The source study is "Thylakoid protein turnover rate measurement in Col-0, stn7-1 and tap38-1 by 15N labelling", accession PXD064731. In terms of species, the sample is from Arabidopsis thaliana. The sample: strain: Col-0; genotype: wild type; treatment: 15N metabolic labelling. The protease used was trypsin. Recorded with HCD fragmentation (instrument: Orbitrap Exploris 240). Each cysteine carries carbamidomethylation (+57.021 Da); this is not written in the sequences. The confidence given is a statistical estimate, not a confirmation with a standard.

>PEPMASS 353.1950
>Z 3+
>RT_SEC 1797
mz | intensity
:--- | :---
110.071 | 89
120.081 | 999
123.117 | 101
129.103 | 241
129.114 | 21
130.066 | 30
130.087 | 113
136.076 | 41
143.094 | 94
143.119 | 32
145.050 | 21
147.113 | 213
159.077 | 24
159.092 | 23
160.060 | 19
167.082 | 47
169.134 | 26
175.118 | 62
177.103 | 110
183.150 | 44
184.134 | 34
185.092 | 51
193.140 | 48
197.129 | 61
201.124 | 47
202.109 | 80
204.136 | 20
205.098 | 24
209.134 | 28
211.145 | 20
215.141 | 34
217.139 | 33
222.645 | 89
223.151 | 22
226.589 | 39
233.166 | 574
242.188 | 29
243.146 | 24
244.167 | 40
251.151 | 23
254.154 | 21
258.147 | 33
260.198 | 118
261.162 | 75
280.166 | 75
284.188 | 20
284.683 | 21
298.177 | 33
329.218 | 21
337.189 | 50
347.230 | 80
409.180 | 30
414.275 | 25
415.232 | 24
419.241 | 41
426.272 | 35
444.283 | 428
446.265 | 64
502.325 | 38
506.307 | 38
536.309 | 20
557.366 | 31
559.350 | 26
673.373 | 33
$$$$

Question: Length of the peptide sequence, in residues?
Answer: The peptide has 9 residues.

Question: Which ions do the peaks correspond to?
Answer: y1 +K = 147.113, y4 +IFE = 536.309, y5 +H = 673.373, y5++ = 337.189, y7++ +GV = 415.232, y1-H2O = 129.103, y1-NH3 = 130.087, y2-NH3++ = 130.066, a2 = 201.124, a3 = 258.147, imm. H = 110.071, imm. F = 120.081

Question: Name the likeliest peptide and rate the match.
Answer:
  LDGVHIFEK: 0.95

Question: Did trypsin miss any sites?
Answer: Zero.

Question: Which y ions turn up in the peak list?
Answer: y1, y4, y5 and y7.